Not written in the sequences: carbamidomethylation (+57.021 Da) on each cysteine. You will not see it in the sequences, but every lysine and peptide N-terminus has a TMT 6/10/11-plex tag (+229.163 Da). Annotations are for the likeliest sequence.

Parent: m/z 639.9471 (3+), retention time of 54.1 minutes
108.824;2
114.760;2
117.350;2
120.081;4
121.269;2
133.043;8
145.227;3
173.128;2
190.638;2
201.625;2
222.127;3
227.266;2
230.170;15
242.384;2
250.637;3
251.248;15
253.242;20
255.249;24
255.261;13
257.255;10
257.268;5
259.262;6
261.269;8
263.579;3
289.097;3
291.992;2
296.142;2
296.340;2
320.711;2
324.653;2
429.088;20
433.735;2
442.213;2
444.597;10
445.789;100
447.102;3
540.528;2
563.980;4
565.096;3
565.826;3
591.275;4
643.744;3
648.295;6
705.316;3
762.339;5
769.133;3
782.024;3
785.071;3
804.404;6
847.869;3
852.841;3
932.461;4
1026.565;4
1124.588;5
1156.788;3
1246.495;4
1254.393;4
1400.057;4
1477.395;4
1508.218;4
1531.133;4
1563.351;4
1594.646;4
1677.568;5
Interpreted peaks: b4+ = 591.275 | b5+ +G = 648.295 | b6+ +G = 705.316 | b7+ +G = 762.339 | y7-CH4SO+ = 804.404 | y9-CH4SO+ = 932.461 | C(cam) immonium = 133.043 | tag ion = 230.170
Putative peptide: SGCGGGGCGACTVM[Oxidation]VSR [0.90]
Monoisotopic mass: 1916.8164 Da
Precursor mass error: +1.6 ppm
Intensity explained: 12%
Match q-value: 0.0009
Order not fixed by the main ion series: S1-G4, C8-R17

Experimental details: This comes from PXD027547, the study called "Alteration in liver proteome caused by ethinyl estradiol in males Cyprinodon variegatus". Sample source (organism): Cyprinodon variegatus. Sample conditions: run type: fraction series; material: liver; sex: male; TMT mix: 5 ethinyl estradiol 100 ng/L pools and 5 solvent control (DMSO) pools; time: 7 days exposure. Protein digestion was performed with trypsin. Instrument of acquisition: LTQ Orbitrap Elite.